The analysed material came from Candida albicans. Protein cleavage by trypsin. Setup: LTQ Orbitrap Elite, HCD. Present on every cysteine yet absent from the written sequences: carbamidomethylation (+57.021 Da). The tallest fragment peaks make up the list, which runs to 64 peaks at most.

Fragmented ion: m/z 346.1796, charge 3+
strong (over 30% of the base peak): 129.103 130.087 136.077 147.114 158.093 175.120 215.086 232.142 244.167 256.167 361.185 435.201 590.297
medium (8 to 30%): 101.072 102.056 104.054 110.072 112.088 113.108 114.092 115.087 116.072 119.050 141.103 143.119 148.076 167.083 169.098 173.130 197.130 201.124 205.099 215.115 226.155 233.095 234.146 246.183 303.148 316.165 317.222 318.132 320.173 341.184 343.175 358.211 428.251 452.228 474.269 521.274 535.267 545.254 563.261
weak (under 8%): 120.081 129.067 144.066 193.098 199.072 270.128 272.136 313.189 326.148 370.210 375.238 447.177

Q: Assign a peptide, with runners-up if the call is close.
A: YRDQLEGR (99%)

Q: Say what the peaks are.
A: 101.072 = imm Q; 102.056 = imm E; 112.088 = imm R-NH3; 136.077 = imm Y; 158.093 = y1-NH3+; 175.120 = y1+; 215.115 = y2-NH3+; 232.142 = y2+; 303.148 = b2-NH3+; 320.173 = b2+; 343.175 = y3-H2O+; 361.185 = y3+; 435.201 = b3+; 474.269 = y4+; 535.267 = a4+; 545.254 = b4-H2O+; 563.261 = b4+

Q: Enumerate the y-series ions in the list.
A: y1, y2, y3 and y4.

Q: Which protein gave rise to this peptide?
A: Phosphoribosylaminoimidazole-succinocarboxamide synthase (ADE1, P43060), residues 87 to 94 (shared; other genes: 1).

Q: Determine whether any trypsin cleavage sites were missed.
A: Yes; the enzyme missed 1, after R2.